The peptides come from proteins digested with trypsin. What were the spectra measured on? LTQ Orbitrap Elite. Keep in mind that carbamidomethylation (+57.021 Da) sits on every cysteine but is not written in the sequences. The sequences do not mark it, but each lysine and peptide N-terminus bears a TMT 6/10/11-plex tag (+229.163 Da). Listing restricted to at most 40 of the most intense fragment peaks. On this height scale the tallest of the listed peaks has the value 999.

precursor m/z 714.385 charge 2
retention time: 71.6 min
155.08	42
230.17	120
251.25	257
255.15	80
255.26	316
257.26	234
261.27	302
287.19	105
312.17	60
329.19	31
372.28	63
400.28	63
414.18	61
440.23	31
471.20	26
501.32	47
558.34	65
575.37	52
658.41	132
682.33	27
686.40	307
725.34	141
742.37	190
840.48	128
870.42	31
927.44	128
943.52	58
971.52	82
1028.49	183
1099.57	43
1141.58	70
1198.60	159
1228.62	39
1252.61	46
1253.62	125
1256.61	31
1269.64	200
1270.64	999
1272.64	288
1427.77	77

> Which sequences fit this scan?
GLTGQPGMQGPR (prob. 0.99)

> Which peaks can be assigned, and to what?
- tag ion, 230.17
- y2-NH3, 255.15
- b1, 287.19
- y3-NH3, 312.17
- y3, 329.19
- a2, 372.28
- b2, 400.28
- internal QPGM, 414.18
- y4-NH3, 440.23
- internal PGMQG, 471.20
- b3, 501.32
- b4, 558.34
- a5, 658.41
- b5, 686.40
- y7-NH3, 725.34
- y7, 742.37
- b7, 840.48
- y8, 870.42
- y9, 927.44
- a8, 943.52
- b8, 971.52
- y10, 1028.49
- b9, 1099.57
- y11, 1141.58
- prec, 1427.77

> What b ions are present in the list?
b1, b2, b3, b4, b5, b7, b8 and b9.

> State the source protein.
Uncharacterized protein (MGAL_10B003274, A0A8B6EZW5), residues 108 to 119.